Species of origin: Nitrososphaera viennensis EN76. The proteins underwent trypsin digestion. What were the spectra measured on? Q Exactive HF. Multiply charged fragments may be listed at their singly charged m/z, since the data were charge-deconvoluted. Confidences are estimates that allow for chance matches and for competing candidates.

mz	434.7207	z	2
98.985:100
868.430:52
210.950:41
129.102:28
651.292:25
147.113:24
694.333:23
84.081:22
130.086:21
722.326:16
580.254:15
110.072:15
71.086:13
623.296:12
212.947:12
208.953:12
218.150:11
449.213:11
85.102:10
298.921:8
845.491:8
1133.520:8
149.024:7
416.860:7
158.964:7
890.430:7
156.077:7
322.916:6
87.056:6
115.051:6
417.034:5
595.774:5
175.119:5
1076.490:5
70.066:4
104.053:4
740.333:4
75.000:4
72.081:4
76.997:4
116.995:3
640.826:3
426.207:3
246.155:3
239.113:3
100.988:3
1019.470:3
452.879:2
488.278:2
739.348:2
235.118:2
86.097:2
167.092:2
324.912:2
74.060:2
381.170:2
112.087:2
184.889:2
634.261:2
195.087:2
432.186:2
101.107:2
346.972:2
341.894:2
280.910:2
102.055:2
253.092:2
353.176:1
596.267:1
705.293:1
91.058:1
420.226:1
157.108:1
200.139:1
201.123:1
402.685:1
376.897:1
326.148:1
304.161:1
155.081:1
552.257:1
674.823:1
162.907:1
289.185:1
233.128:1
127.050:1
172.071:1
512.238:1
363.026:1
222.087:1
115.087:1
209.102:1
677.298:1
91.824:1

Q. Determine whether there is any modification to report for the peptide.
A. No, none to report.

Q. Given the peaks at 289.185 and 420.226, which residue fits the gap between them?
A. A residue mass of 131.040, that of methionine (M), matches the observed gap of 131.041.

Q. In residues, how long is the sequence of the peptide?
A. 7 residues long.

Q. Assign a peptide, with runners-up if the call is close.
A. RYEMAAK
Probability: 0.95

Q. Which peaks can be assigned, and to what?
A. 84.081 -> imm K-NH3, 101.107 -> imm K, 102.055 -> imm E, 104.053 -> imm M, 112.087 -> imm R-NH3, 129.102 -> y1-H2O+, 130.086 -> y1-NH3+, 147.113 -> y1+, 200.139 -> y2-H2O+, 201.123 -> y2-NH3+, 218.150 -> y2+, 289.185 -> y3+, 326.148 -> b5++, 420.226 -> y4+, 426.207 -> precursor-NH3++, 432.186 -> b3-NH3+, 449.213 -> b3+, 552.257 -> a4+, 580.254 -> b4+, 623.296 -> a5+, 634.261 -> b5-NH3+, 651.292 -> b5+, 694.333 -> a6+, 705.293 -> b6-NH3+, 722.326 -> b6+, 868.430 -> precursor+

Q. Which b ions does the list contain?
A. b3, b4, b5 and b6.

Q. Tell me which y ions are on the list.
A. y1, y2, y3 and y4.

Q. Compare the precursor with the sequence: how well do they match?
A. The theoretical value, m/z 434.7209, yields a relative error of -0.5 ppm.